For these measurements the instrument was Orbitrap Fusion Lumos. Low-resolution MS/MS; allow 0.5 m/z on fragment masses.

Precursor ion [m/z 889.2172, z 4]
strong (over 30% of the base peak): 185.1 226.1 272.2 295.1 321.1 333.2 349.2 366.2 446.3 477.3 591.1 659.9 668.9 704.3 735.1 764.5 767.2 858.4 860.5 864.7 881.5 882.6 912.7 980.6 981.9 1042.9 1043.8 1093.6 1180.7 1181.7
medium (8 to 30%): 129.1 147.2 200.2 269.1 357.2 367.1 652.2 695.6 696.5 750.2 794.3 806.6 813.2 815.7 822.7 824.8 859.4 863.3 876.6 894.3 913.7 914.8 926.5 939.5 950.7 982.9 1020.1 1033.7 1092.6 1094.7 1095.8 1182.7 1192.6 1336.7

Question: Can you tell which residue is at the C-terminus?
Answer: K (lysine).

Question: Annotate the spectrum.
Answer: {"147.2": "y1 +K", "333.2": "y3 +SV", "446.3": "y4 +L", "696.5": "y6 +HI", "881.5": "y8 +GQ", "980.6": "y9 +V", "1093.6": "y10 +L", "1180.7": "y11 +S", "591.1": "y11++", "1042.9": "y19++", "695.6": "y19+++", "912.7": "y26+++", "200.2": "b2 +QA", "129.1": "y1-H2O", "1033.7": "y19-H2O++", "269.1": "b3-H3PO4", "366.2": "b4-H3PO4", "1192.6": "a12", "349.2": "b3-H2O or y6++", "882.6": "y8 M+1", "1094.7": "y10 M+1", "1181.7": "y11 M+1"}

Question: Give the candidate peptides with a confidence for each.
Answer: QAS(ph)PQNLGSSGLLHPQMSPLLHSLVGQHILSVK, very likely, 95%

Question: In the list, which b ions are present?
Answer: b2.

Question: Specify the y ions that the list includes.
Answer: y1, y3, y4, y6, y8, y9, y10, y11, y19 and y26.

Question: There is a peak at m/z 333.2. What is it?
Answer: m/z 333.2 represents y3, namely the last 3 residues (SVK), charge 1+.